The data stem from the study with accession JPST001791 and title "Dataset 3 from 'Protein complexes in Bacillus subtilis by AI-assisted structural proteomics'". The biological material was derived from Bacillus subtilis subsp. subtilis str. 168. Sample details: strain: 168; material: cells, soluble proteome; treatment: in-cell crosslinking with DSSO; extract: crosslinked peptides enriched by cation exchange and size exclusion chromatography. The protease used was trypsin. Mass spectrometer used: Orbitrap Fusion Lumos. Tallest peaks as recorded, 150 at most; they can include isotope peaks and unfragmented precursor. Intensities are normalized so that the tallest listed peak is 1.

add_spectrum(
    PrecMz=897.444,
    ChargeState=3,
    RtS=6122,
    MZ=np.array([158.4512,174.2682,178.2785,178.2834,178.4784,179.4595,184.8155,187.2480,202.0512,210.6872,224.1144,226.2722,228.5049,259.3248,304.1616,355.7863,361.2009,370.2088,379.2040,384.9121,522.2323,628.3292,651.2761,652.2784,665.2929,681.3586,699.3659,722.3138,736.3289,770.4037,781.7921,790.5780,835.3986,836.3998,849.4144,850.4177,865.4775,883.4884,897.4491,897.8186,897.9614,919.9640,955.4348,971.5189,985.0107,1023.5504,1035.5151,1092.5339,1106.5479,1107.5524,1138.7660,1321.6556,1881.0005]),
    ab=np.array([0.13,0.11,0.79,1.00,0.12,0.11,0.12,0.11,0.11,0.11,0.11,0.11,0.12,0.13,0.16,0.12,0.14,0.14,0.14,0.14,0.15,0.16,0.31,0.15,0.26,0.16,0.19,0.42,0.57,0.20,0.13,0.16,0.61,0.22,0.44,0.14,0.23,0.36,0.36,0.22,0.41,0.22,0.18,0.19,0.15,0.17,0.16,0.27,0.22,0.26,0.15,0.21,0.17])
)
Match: ESIAQIAAISAADEEVGSLIAEAM[+15.9949]ER - 90%
PTMs: oxidation on M24; Elemental formula: C112H188N30O44S; Explained intensity: 25%; Organism: Bacillus subtilis; Measured neutral mass: 2689.310 Da; Residues the ladder does not order: E1-V16, S18-L19, A23-M24, E25-R26
Assigned peaks: y7 at 835.3986, y6 at 722.3138, precursor^3 at 897.4491, y5 at 651.2761, y10 at 1092.5339, y7 13C at 836.3998, y9-CH4SO at 971.5189, y2 at 304.1616, y9 at 1035.5151, y5 13C at 652.2784, y4 at 522.2323